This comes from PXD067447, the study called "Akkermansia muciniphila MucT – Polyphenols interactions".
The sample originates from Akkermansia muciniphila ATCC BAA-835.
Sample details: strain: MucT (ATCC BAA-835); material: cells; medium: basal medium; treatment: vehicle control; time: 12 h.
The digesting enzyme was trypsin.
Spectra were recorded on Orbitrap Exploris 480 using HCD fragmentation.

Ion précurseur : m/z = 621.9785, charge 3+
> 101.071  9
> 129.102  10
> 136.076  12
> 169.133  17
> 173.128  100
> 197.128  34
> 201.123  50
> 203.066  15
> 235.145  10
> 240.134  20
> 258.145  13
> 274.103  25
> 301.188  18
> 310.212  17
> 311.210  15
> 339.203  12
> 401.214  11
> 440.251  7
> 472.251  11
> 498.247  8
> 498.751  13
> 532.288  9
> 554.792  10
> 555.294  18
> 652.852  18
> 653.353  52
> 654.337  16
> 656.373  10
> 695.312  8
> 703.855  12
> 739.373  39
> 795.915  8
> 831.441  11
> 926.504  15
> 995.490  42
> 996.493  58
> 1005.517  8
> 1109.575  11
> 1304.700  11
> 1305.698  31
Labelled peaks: b2 at 203.07 | b3 at 274.10 | y3 at 401.21 | y4 at 472.25 | y10^2 at 532.29 | y6 at 656.37 | y13^2 at 703.86 | y14^2 at 739.37 | y15^2 at 795.92 | y16^2 at 831.44 | y9 at 926.50
Call: SDAIAVDEHGNVALAPER, 99%
Modifications: none; Elemental formula: C78H126N24O29; Calculated monoisotopic mass: 1862.9123 Da; Bonds covered: 9 of 17; From protein: UTP--glucose-1-phosphate uridylyltransferase (Amuc_1741, B2UMK3); Protein positions: 372-389; Taxon: Akkermansia muciniphila